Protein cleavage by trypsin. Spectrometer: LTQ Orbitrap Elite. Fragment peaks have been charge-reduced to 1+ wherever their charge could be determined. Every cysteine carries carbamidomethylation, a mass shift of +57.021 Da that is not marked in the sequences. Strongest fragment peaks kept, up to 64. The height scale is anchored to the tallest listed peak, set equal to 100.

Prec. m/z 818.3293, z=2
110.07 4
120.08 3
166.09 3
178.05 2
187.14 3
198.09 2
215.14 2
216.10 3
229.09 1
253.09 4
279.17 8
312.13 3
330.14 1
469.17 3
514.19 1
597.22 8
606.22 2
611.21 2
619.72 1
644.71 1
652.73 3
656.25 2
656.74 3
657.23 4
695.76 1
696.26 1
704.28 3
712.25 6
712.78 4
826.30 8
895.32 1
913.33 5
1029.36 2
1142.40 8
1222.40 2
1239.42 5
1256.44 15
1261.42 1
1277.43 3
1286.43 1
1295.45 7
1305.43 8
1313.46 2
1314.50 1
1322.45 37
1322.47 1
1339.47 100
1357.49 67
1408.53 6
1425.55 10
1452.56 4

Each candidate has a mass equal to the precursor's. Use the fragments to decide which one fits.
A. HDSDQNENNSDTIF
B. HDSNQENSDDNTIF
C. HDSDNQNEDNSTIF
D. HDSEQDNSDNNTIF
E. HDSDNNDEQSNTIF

Candidate D. For the b and y ions, the match counts are 6 for A, 7 for B, 5 for C, 11 for D and 6 for E.

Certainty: firm
Identified fragments: immonium H = 110.07, immonium F = 120.08, y1 = 166.09, internal-TI-CO = 187.14, internal-NT-H2O = 198.09, internal-TI = 215.14, internal-NT = 216.10, internal-NN = 229.09, b2 = 253.09, y2 = 279.17, a3 = 312.13, internal-NNT = 330.14, b4 = 469.17, b5 = 597.22, b11-H2O++ = 619.72, b6 = 712.25, b7 = 826.30, b8-H2O = 895.32, b8 = 913.33, b10 = 1142.40, b11-NH3 = 1239.42, b11 = 1256.44, b12-H2O = 1339.47, b12 = 1357.49, b13-H2O = 1452.56